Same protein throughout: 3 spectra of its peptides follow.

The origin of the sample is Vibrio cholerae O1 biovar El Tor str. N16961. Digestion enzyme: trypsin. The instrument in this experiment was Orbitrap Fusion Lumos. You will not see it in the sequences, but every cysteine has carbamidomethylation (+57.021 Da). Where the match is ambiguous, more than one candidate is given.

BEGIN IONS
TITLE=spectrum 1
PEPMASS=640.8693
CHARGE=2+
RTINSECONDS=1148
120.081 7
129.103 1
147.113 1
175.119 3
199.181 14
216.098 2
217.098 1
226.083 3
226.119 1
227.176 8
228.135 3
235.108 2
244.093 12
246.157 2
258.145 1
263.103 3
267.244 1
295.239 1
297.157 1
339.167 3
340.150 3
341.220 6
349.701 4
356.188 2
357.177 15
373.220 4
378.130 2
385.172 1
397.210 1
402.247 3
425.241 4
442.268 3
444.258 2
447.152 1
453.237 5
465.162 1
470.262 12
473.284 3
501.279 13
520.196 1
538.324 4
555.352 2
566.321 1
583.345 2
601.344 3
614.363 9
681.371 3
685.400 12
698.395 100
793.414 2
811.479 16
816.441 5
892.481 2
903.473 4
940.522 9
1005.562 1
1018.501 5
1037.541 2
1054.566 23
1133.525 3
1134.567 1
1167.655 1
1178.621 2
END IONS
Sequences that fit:
  LLNELPQAGVAR, confident, 99%
Fragment ions: [(175.12, "y1"), (199.18, "a2"), (216.10, "int. NE-CO"), (226.08, "int. NE-H2O"), (226.12, "int. PQ"), (227.18, "b2"), (228.14, "int. LN"), (244.09, "int. NE"), (246.16, "y2"), (297.16, "int. PQA"), (339.17, "int. LNE-H2O"), (341.22, "b3"), (349.70, "y7 2+"), (357.18, "int. LNE"), (402.25, "y4"), (442.27, "a4"), (453.24, "b4-NH3"), (470.26, "b4"), (473.28, "y5"), (555.35, "a5"), (566.32, "b5-NH3"), (583.35, "b5"), (601.34, "y6"), (681.37, "y7-NH3"), (698.40, "y7"), (811.48, "y8"), (940.52, "y9"), (1037.54, "y10-NH3"), (1054.57, "y10"), (1167.66, "y11")]
Apparently also in the isolation window: FDDSMALGAPTR (2+), giving b2 263.10, y3 373.22, b3 378.13, y4 444.26, b4 465.16, y5 501.28, y6 614.36, y7 685.40, y8 816.44, y9 903.47, y10 1018.50, y11 1133.53

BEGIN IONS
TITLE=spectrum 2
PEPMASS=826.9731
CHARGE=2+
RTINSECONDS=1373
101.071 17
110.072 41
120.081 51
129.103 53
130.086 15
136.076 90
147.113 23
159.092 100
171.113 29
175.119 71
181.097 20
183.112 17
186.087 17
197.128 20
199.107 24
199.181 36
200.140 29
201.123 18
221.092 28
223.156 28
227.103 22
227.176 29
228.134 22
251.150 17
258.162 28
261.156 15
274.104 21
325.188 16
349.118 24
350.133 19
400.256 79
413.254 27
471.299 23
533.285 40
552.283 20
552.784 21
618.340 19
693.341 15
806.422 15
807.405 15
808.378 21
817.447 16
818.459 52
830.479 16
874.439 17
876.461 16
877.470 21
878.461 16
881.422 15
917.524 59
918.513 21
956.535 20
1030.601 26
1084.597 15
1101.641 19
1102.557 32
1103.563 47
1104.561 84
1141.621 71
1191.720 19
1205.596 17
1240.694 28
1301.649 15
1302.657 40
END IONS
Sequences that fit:
  LLWVGGAGSLEVAPGVK, confident, 99%
Fragment ions: [(129.10, "y1-H2O"), (130.09, "y1-NH3"), (147.11, "y1"), (159.09, "Imm-W"), (186.09, "int. GGA"), (199.18, "a2"), (227.18, "b2"), (325.19, "int. VAPG"), (400.26, "y4"), (413.25, "b3"), (471.30, "y5"), (818.46, "p-NH3 2+"), (956.54, "y10"), (1084.60, "y12"), (1141.62, "y13"), (1240.69, "y14")]

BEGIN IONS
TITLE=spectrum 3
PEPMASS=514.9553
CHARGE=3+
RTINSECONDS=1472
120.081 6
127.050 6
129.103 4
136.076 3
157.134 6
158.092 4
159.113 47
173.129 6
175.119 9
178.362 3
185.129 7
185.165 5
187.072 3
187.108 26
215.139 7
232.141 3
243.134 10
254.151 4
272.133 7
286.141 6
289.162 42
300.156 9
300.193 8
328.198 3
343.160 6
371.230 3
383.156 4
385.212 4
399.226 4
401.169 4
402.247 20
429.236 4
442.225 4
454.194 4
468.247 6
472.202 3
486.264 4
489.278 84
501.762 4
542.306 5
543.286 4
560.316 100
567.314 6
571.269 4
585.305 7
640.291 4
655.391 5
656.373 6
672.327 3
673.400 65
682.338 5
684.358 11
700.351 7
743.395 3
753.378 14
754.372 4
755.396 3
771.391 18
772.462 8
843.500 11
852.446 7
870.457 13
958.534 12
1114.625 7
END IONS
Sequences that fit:
  SVLEGVDAVIASIGGR, confident, 99%
Fragment ions: [(157.13, "int. IA-CO"), (158.09, "y1-NH3"), (159.11, "a2"), (175.12, "y1"), (185.13, "int. IA"), (187.07, "int. EG"), (187.11, "b2"), (215.14, "int. LE-CO"), (232.14, "y2"), (243.13, "int. LE"), (272.13, "y3-NH3"), (286.14, "int. EGV"), (289.16, "y3"), (300.16, "int. LEG"), (300.19, "b3"), (328.20, "y7-H2O 2+"), (343.16, "int. GVDA"), (371.23, "int. VIAS"), (385.21, "int. VDAV"), (399.23, "int. VLEG"), (401.17, "int. EGVD"), (402.25, "y4"), (429.24, "b4"), (468.25, "b5-H2O"), (489.28, "y5"), (542.31, "y6-H2O"), (543.29, "y6-NH3"), (560.32, "y6"), (567.31, "b6-H2O"), (655.39, "y7-H2O"), (656.37, "y7-NH3"), (673.40, "y7"), (682.34, "b7-H2O"), (700.35, "b7"), (743.40, "a8"), (753.38, "b8-H2O"), (771.39, "b8"), (772.46, "y8"), (843.50, "y9"), (852.45, "b9-H2O"), (870.46, "b9"), (958.53, "y10"), (1114.63, "y12")]

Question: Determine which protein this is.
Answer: NAD(P)-binding domain-containing protein (VC_A1054, Q9KKP8).

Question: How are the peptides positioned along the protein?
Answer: SVLEGVDAVIASIGGR (58-73), LLNELPQAGVAR (88-99), LLWVGGAGSLEVAPGVK (100-116).

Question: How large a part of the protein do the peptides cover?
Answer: 21% of the sequence (45 out of 212 residues).